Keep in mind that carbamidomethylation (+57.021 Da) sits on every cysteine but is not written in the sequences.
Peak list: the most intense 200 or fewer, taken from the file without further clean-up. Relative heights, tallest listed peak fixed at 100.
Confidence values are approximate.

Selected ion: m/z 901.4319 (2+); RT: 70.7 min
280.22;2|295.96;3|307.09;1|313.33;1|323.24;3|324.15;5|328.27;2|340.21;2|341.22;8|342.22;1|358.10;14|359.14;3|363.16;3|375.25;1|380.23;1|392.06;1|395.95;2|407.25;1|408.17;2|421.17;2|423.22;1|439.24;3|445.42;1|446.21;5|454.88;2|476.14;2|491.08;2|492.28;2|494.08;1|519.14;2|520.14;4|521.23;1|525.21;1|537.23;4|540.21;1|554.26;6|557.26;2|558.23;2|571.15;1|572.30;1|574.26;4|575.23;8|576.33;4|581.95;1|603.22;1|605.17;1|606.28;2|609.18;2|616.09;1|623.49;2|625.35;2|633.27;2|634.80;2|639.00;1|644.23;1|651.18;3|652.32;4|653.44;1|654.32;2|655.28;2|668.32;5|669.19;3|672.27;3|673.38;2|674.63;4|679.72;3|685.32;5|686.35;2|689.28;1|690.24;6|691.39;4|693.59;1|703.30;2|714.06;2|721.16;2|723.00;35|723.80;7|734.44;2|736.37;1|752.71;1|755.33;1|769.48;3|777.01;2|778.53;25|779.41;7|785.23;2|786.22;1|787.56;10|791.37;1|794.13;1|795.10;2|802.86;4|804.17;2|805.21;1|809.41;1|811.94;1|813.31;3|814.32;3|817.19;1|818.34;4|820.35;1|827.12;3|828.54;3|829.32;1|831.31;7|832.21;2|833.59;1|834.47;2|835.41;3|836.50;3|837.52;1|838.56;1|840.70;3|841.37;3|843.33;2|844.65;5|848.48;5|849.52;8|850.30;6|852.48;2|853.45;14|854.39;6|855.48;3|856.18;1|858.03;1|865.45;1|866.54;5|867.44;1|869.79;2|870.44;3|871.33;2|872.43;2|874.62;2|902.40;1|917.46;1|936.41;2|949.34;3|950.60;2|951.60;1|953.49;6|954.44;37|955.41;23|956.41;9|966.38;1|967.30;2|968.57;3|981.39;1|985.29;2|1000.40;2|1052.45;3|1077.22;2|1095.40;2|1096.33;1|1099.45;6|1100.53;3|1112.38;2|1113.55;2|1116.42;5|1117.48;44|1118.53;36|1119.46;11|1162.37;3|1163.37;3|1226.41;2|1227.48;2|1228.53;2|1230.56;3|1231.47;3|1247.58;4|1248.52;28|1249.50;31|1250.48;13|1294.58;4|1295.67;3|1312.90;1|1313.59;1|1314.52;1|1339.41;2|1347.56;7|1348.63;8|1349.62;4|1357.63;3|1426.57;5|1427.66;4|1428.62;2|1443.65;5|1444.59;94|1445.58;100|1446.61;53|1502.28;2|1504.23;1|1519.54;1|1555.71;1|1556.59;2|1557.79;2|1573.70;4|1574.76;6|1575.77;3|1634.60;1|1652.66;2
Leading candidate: NNEPVMYTYDEYK[+4.0251]K[+4.0251] (firm)
From protein: Collagen alpha-1(VIII) chain (COL8A1, P27658); Organism: Homo sapiens; Measured neutral mass: 1800.849 Da
Peak identities:
358.10,b3
359.14,b3 isotope
446.21,y3
537.23,b5-NH3
554.26,b5
575.23,y4
576.33,y4 isotope
672.27,y5-H2O
673.38,y5-H2O isotope
685.32,b6
686.35,b6 isotope
690.24,y5
723.00,y11^2
778.53,y12-H2O^2
787.56,y12^2
831.31,b7-NH3
832.21,b7-NH3 isotope
853.45,y6
854.39,y6 isotope
936.41,y7-H2O
949.34,b8
954.44,y7
955.41,y7 isotope
1095.40,b9-NH3
1096.33,b9-NH3 isotope
1099.45,y8-H2O
1112.38,b9
1117.48,y8
1118.53,y8 isotope
1227.48,b10
1228.53,b10 isotope
1230.56,y9-H2O
1231.47,y9-NH3
1248.52,y9
1347.56,y10
1426.57,y11-H2O
1444.59,y11
1445.58,y11 isotope
1573.70,y12

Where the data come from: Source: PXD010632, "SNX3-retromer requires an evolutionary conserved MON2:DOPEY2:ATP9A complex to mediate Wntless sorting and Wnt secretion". Sample: Homo sapiens. Sample details: strain: RPE-1; material: cell lysate; extract: GFP nanotrap immunoprecipitation; silac channels: GFP (light), GFP-SNX3 (medium), GFP-SNX12 (heavy). The peptides come from proteins digested with trypsin. Instrument = LTQ Orbitrap Velos; fragmentation = CID. Fragment m/z values are accurate only to about 0.5.